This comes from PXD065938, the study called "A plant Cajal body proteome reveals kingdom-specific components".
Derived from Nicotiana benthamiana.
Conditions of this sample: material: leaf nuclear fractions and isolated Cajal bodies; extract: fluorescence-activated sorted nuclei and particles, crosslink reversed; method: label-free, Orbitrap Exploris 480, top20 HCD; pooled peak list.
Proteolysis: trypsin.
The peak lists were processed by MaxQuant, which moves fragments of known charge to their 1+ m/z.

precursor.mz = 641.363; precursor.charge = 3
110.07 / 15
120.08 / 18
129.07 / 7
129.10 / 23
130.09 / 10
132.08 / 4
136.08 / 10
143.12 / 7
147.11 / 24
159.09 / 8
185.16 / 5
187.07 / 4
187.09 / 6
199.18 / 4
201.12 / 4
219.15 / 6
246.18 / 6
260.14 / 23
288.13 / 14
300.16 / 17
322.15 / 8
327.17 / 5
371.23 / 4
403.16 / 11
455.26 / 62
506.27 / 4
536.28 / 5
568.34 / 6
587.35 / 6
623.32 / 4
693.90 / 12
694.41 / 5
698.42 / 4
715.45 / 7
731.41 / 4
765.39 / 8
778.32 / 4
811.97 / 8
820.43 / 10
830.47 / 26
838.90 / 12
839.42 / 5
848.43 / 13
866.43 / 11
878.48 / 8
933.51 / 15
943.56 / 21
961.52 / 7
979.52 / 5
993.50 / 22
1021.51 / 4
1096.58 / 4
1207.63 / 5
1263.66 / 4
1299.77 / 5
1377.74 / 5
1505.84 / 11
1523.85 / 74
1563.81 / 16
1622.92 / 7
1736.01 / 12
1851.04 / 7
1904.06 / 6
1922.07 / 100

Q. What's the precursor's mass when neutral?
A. Computed: 1921.067 Da. Method: (m/z − 1.00728) × 3.

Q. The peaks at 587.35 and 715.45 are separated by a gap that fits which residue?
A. Subtraction gives 128.10, which matches the residue mass of lysine (K) (128.09).

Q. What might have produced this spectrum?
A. ADLVHSAATLLDKNNLVK
Confidence: 99%

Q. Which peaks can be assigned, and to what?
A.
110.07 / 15 [immonium H]
120.08 / 18 [unknown]
129.07 / 7 [unknown]
129.10 / 23 [y1-H2O]
130.09 / 10 [y1-NH3]
132.08 / 4 [unknown]
136.08 / 10 [unknown]
143.12 / 7 [unknown]
147.11 / 24 [y1]
159.09 / 8 [unknown]
185.16 / 5 [unknown]
187.07 / 4 [b2]
187.09 / 6 [unknown]
199.18 / 4 [unknown]
201.12 / 4 [unknown]
219.15 / 6 [unknown]
246.18 / 6 [y2]
260.14 / 23 [unknown]
288.13 / 14 [unknown]
300.16 / 17 [b3]
322.15 / 8 [unknown]
327.17 / 5 [unknown]
371.23 / 4 [unknown]
403.16 / 11 [unknown]
455.26 / 62 [unknown]
506.27 / 4 [unknown]
536.28 / 5 [b5]
568.34 / 6 [unknown]
587.35 / 6 [y5]
623.32 / 4 [b6]
693.90 / 12 [y13^2]
694.41 / 5 [unknown]
698.42 / 4 [y6-NH3]
715.45 / 7 [y6]
731.41 / 4 [unknown]
765.39 / 8 [b8]
778.32 / 4 [unknown]
811.97 / 8 [y15^2]
820.43 / 10 [unknown]
830.47 / 26 [y7]
838.90 / 12 [unknown]
839.42 / 5 [unknown]
848.43 / 13 [b9-H2O]
866.43 / 11 [b9]
878.48 / 8 [unknown]
933.51 / 15 [unknown]
943.56 / 21 [y8]
961.52 / 7 [b10-H2O]
979.52 / 5 [b10]
993.50 / 22 [unknown]
1021.51 / 4 [unknown]
1096.58 / 4 [unknown]
1207.63 / 5 [b12]
1263.66 / 4 [unknown]
1299.77 / 5 [y12]
1377.74 / 5 [unknown]
1505.84 / 11 [y14-H2O]
1523.85 / 74 [y14]
1563.81 / 16 [b15]
1622.92 / 7 [y15]
1736.01 / 12 [y16]
1851.04 / 7 [y17]
1904.06 / 6 [unknown]
1922.07 / 100 [precursor]